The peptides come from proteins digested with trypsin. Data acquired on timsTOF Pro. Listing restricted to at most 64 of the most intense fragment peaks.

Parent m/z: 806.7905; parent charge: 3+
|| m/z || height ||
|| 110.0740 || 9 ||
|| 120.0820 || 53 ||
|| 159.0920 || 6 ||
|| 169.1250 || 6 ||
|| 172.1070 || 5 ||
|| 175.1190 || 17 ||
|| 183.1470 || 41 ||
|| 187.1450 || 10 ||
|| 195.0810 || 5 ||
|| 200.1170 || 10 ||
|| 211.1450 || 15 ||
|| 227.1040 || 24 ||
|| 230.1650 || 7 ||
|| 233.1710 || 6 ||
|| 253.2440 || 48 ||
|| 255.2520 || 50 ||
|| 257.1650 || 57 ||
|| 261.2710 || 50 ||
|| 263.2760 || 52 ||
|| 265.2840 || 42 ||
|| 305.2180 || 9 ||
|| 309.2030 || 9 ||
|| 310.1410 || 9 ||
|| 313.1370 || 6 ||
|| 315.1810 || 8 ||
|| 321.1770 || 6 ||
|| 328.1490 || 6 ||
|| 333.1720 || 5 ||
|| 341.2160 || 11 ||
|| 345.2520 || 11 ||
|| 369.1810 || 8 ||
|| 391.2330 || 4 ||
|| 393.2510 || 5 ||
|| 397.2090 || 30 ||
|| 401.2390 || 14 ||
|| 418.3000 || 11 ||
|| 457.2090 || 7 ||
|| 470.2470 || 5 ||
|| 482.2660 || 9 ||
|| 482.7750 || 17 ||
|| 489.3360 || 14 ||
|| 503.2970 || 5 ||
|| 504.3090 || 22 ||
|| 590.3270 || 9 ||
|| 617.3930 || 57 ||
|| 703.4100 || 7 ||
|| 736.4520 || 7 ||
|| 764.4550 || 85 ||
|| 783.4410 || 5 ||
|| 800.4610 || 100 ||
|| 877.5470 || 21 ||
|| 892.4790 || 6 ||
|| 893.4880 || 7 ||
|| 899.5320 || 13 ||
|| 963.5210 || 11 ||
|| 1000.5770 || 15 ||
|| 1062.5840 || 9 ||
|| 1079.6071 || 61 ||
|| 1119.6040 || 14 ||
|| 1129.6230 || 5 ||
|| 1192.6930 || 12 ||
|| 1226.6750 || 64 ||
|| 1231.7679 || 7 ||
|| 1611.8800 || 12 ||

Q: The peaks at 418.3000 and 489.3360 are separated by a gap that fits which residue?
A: The gap amounts to 71.0360; the matching residue is alanine (A) at residue mass 71.0371.

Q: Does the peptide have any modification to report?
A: Yes, as follows: a TMTpro tag on the N-terminus.

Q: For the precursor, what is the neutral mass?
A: (m/z − 1.00728) × 3 = 2417.350 Da.

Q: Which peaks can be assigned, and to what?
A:
- Imm-F, 120.0820
- y1, 175.1190
- int. IP, 211.1450
- int. PE, 227.1040
- int. PET-H2O, 310.1410
- int. PET, 328.1490
- b1, 418.3000
- b2, 489.3360
- y4, 503.2970
- y5, 590.3270
- b3, 617.3930
- y6, 703.4100
- y7-NH3, 783.4410
- y7, 800.4610
- b5, 877.5470
- y16-H2O^2, 892.4790
- y8, 899.5320
- y9, 1000.5770
- b7-NH3, 1062.5840
- b7, 1079.6071
- y10, 1129.6230
- b8, 1192.6930
- y11, 1226.6750

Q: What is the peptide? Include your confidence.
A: [+304.2071]-IAQFLSDIPETVPLSTINR (99%)

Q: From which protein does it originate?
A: LOW QUALITY PROTEIN: 3-ketoacyl-CoA thiolase B, peroxisomal isoform X2 (LOC100754813, A0A9J7G0A4), residues 103 to 121; it is shared, with other genes numbering 5.

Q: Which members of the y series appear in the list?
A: y1, y4, y5, y6, y7, y8, y9, y10 and y11.

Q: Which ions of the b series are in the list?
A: b1, b2, b3, b5, b7 and b8.

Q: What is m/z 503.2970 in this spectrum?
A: m/z 503.2970 corresponds to y4, i.e. the last 4 residues (TINR), charge 1+.